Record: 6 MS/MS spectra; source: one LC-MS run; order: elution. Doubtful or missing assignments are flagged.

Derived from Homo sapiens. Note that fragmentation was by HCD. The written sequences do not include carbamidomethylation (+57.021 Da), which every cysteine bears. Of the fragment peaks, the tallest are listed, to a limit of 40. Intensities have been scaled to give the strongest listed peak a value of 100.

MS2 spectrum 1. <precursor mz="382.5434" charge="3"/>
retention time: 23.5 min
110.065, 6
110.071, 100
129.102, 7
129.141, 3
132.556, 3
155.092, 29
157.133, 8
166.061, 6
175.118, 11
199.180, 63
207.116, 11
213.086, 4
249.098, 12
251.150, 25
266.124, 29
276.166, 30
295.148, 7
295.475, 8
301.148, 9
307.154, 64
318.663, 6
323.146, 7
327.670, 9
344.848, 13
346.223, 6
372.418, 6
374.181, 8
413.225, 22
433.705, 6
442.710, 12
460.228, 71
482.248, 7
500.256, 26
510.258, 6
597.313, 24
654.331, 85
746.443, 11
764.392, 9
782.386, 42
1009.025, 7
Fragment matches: imm(H) = 110.071, y1 = 175.118, a2 = 199.180, y3(2+) = 207.116, IH internal = 251.150, HQ internal = 266.124, y2 = 276.166, y8(3+) = 307.154, y6-18(2+) = 318.663, HQG internal = 323.146, y6(2+) = 327.670, y9(3+) = 344.848, b3-18 = 346.223, y3 = 413.225, y8(2+) = 460.228, y4-18 = 482.248, y4 = 500.256, y5 = 597.313, y6 = 654.331, y7 = 782.386
Possible peptides: {"LIHQGPSHTR": "99%"}
Calculated monoisotopic mass: 1144.6101 Da

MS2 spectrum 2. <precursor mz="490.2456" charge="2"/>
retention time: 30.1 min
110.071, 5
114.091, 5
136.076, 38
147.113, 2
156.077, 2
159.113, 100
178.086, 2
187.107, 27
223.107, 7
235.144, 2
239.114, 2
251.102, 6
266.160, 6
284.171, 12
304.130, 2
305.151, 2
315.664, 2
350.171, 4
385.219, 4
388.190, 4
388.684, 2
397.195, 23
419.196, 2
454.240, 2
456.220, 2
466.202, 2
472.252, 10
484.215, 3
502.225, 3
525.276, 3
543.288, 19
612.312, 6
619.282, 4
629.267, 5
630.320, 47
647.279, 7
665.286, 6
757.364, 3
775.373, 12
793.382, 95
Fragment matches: imm(H) = 110.071, imm(Y) = 136.076, y1 = 147.113, a2 = 159.113, b2 = 187.107, YS-28 internal = 223.107, TH internal = 239.114, YS internal = 251.102, y2-18 = 266.160, y2 = 284.171, y6(2+) = 315.664, b3 = 350.171, y3 = 385.219, y7-18(2+) = 388.190, y7-17(2+) = 388.684, y7(2+) = 397.195, b4-18 = 419.196, y4-18 = 454.240, y4 = 472.252, y5-18 = 525.276, y5 = 543.288, y6-18 = 612.312, y6 = 630.320, y7-18 = 775.373, y7 = 793.382
Possible peptides: {"SVYSASTHK": "99%"}
Calculated monoisotopic mass: 978.4771 Da

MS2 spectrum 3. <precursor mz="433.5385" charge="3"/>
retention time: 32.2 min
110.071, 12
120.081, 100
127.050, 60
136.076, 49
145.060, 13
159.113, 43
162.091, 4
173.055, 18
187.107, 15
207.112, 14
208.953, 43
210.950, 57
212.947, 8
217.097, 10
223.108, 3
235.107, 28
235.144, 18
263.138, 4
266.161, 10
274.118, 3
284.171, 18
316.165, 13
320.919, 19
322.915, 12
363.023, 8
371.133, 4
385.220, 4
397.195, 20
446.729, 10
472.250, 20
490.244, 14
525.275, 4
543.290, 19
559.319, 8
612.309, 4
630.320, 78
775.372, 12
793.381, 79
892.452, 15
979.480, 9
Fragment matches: imm(H) = 110.071, imm(F) = 120.081, imm(Y) = 136.076, a2 = 145.060, SV-28 internal = 159.113, b2 = 173.055, SV internal = 187.107, FS-28 internal = 207.112, FS-18 internal = 217.097, FS internal = 235.107, VY-28 internal = 235.144, VY internal = 263.138, y2-18 = 266.161, y2 = 284.171, y3 = 385.220, y7(2+) = 397.195, y8(2+) = 446.729, y4 = 472.250, y9(2+) = 490.244, y5-18 = 525.275, y5 = 543.290, y6-18 = 612.309, y6 = 630.320, y7-18 = 775.372, y7 = 793.381, y8 = 892.452, y9 = 979.480
Possible peptides: {"GDFSVYSASTHK": "99%"}
Calculated monoisotopic mass: 1297.5939 Da

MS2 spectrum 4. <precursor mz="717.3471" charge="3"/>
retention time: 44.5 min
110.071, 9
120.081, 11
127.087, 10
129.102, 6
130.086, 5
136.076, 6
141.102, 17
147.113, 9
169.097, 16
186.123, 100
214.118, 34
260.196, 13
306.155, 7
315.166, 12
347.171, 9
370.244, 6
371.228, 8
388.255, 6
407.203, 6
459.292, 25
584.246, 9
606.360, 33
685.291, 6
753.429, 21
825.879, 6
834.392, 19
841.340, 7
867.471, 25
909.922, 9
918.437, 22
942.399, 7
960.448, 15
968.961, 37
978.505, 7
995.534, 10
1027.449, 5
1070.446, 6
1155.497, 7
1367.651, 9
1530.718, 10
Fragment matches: imm(H) = 110.071, imm(F) = 120.081, y1-18 = 129.102, y1-17 = 130.086, imm(Y) = 136.076, PA-28 internal = 141.102, y1 = 147.113, PA internal = 169.097, a2 = 186.123, b2 = 214.118, y2 = 260.196, PAH internal = 306.155, b3 = 315.166, FAQ internal = 347.171, y3-18 = 370.244, y3-17 = 371.228, y3 = 388.255, TPAH internal = 407.203, y4 = 459.292, PAHYD internal = 584.246, y5 = 606.360, y6 = 753.429, y13-17(2+) = 825.879, y13(2+) = 834.392, y7 = 867.471, y15-17(2+) = 909.922, y15(2+) = 918.437, y16-17(2+) = 960.448, y16(2+) = 968.961, y8-17 = 978.505, y8 = 995.534, b9 = 1027.449, b10 = 1155.497, y11 = 1367.651, y12 = 1530.718
Possible peptides: {"NVTPAHYDEQQNFFAQIK": "99%"}
Calculated monoisotopic mass: 2149.0229 Da

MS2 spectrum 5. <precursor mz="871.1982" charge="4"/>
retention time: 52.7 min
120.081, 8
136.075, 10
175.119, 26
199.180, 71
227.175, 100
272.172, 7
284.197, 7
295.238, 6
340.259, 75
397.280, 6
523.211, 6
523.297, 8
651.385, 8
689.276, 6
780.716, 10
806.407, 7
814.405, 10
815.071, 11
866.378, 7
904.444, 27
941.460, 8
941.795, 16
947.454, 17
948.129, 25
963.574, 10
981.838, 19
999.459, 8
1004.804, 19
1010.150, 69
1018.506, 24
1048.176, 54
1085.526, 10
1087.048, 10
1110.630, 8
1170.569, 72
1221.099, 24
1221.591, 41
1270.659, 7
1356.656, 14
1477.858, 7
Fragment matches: imm(F) = 120.081, imm(Y) = 136.075, y1 = 175.119, a2 = 199.180, b2 = 227.175, LIG internal = 284.197, b3 = 340.259, LLIG internal = 397.280, y4 = 523.297, y5 = 651.385, y19(3+) = 780.716, y20(3+) = 814.405, y23(3+) = 904.444, y24(3+) = 947.454, y8 = 963.574, y26(3+) = 1010.150, y28(3+) = 1085.526, y9 = 1110.630, y19(2+) = 1170.569, y20(2+) = 1221.099, y20(2+) 13C = 1221.591, y21(2+) = 1270.659
Possible peptides: {"LLLIGMEGNVTPAHYDEQQNFFAQIKGYKR with an M+1 precursor": "75%", "LLLIGMEGN(deam)VTPAHYDEQQNFFAQIKGYKR": "10%"}

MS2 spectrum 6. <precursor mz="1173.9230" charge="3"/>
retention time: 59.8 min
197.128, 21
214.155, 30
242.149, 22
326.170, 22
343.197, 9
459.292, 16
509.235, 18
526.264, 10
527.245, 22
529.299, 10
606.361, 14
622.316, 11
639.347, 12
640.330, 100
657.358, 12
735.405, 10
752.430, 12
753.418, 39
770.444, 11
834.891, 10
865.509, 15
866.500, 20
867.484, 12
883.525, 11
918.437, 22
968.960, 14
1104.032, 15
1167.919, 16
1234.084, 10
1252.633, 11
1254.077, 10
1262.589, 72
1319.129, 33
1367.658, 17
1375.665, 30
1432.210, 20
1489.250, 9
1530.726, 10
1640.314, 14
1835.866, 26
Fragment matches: a2 = 214.155, b2 = 242.149, b3-17 = 326.170, b3 = 343.197, y4 = 459.292, b5-18 = 526.264, b5-17 = 527.245, y5 = 606.361, b6-18 = 639.347, b6-17 = 640.330, b6 = 657.358, b7-18 = 752.430, b7 = 770.444, b8-18 = 865.509, b8-17 = 866.500, y7 = 867.484, b8 = 883.525, y15(2+) = 918.437, y16(2+) = 968.960, y19(2+) = 1104.032, p-18(3+) = 1167.919, y21(2+) = 1234.084, y10 = 1252.633, y22-17(2+) = 1254.077, y22(2+) = 1262.589, y23(2+) = 1319.129, y11 = 1367.658, y24(2+) = 1375.665, y25(2+) = 1432.210, y12 = 1530.726, y15 = 1835.866
Possible peptides: {"QLTSNLLLIGMEGNVTPAHYDEQQNFFAQIK": "99%"}
Calculated monoisotopic mass: 3518.7504 Da